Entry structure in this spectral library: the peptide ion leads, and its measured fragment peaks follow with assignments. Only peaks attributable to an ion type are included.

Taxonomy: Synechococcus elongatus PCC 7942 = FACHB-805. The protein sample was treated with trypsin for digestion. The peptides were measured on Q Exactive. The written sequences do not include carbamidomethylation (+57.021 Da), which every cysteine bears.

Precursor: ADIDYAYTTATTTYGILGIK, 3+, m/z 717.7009
(129.102 | 15) [y1-H2O]
(130.086 | 26) [y1-NH3]
(136.076 | 100) [imm(Y)]
(147.113 | 23) [y1]
(159.076 | 24) [a2]
(173.092 | 11) [int(TA)]
(175.108 | 14) [int(TT-CO)]
(185.092 | 21) [int(TT-H2O)]
(187.071 | 37) [b2]
(201.123 | 20) [int(DI-CO)]
(203.103 | 10) [int(TT)]
(207.113 | 13) [int(YA-CO)]
(229.118 | 20) [int(DI)]
(235.107 | 17) [int(YA)]
(237.123 | 12) [int(YT-CO)]
(251.102 | 22) [int(DY-CO)]
(265.118 | 9) [int(YT)]
(279.097 | 29) [int(DY)]
(300.155 | 10) [b3]
(317.218 | 24) [y3]
(350.134 | 22) [int(DYA)]
(415.182 | 10) [b4]
(430.302 | 26) [y4]
(600.407 | 32) [y6]
(763.470 | 27) [y7]
(864.519 | 20) [y8]
(965.567 | 12) [y9]
(1066.610 | 11) [y10]
ID confidence: almost certain, 99%

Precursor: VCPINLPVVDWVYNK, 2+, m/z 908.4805
(129.102 | 16) [y1-H2O]
(136.076 | 15) [imm(Y)]
(147.113 | 9) [y1]
(159.092 | 10) [imm(W)]
(232.111 | 13) [a2]
(260.106 | 40) [b2]
(261.155 | 14) [y2]
(296.197 | 13) [int(PVV)]
(325.187 | 100) [int(PIN)]
(371.174 | 22) [int(CPI)]
(401.181 | 12) [int(VDW)]
(411.224 | 25) [int(PVVD)]
(424.219 | 24) [y3]
(438.271 | 22) [int(PINL)]
(523.286 | 8) [y4]
(597.302 | 20) [int(PVVDW)]
(696.371 | 14) [int(PVVDWV)]
(709.366 | 16) [y5]
(824.390 | 9) [y6]
(1119.582 | 58) [y9]
(1232.660 | 9) [y10]
(1346.709 | 11) [y11]
(1556.831 | 10) [y13]
ID confidence: almost certain, 99%

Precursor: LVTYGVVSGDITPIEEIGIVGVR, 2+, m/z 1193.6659
(136.076 | 18) [imm(Y)]
(175.119 | 20) [y1]
(185.165 | 28) [a2]
(201.123 | 8) [int(VT)]
(213.160 | 40) [b2]
(221.092 | 12) [int(YG)]
(237.123 | 33) [int(TY-CO)]
(265.118 | 36) [int(TY)]
(270.181 | 13) [int(GIV)]
(296.197 | 25) [b3-H2O]
(314.208 | 25) [b3]
(320.161 | 24) [int(YGV)]
(322.139 | 38) [int(TYG)]
(331.209 | 23) [y3]
(421.208 | 43) [int(VTYG)]
(430.276 | 22) [y4]
(516.282 | 27) [b5-H2O]
(534.293 | 25) [b5]
(600.382 | 25) [y6]
(605.365 | 19) [a6]
(615.351 | 30) [b6-H2O]
(633.359 | 19) [b6]
(713.465 | 23) [y7]
(842.510 | 22) [y8]
(971.547 | 13) [y9]
(1181.689 | 100) [y11]
(1282.735 | 70) [y12]
(1395.818 | 46) [y13]
(1567.868 | 46) [y15]
(1654.900 | 96) [y16]
(1753.966 | 67) [y17]
ID confidence: almost certain, 99%

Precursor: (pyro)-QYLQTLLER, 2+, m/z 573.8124
(101.071 | 34) [imm(Q)]
(102.055 | 7) [imm(E)]
(136.076 | 33) [imm(Y)]
(175.119 | 80) [y1]
(187.144 | 10) [int(TL-CO)]
(212.103 | 20) [int(QT-H2O)]
(215.139 | 12) [int(TL)]
(230.113 | 10) [int(QT)]
(242.150 | 22) [int(LQ)]
(243.134 | 11) [int(LE)]
(247.107 | 29) [a2]
(287.134 | 12) [y2-NH3]
(304.161 | 36) [y2]
(325.187 | 9) [int(LQT-H2O)]
(343.197 | 8) [int(LQT)]
(371.216 | 11) [y6-H2O++]
(388.187 | 13) [b3]
(400.220 | 11) [y3-NH3]
(417.245 | 47) [y3]
(530.329 | 41) [y4]
(599.282 | 15) [b5-H2O]
(631.377 | 100) [y5]
(741.426 | 14) [y6-H2O]
(742.409 | 33) [y6-NH3]
(759.436 | 42) [y6]
ID confidence: almost certain, 99%